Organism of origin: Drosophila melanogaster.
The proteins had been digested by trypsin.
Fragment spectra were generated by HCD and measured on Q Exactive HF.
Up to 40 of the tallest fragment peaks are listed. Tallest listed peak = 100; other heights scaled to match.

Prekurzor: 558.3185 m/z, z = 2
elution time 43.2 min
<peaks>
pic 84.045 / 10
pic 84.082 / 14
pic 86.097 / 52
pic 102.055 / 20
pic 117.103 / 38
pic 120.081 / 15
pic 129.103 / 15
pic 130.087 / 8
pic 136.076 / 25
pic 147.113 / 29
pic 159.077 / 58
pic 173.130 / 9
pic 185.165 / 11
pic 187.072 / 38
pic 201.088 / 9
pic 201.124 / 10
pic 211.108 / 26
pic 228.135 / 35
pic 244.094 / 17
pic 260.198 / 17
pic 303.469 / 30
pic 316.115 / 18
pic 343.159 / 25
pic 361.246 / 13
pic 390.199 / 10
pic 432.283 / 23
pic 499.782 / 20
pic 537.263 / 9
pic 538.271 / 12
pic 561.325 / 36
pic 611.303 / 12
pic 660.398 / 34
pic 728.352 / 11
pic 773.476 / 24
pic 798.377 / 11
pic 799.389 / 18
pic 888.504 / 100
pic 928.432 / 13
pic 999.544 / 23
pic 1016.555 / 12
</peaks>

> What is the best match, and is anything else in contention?
VQDLVEATLK [99%]

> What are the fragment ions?
y8 (888.504), imm L/I (86.097), y5 (561.325), b2 (228.135), y6 (660.398), y1 (147.113), b2-17 (211.108), b3 (343.159), y7 (773.476), y9-17 (999.544), y4 (432.283), imm E (102.055), y9-18(2+) (499.782), y2 (260.198), int(QD) (244.094), y1-18 (129.103), imm K-17 (84.082), y3 (361.246), y9 (1016.555), imm E-18 (84.045), int(EA) (201.088), y1-17 (130.087)

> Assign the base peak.
m/z 888.504 is assigned as y8, that is, the last 8 residues (DLVEATLK), charge 1+.

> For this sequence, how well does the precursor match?
By calculation the m/z is 558.3190, which means an error of -0.8 ppm.

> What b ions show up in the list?
b2 and b3.

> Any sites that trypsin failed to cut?
Missed cleavages: none.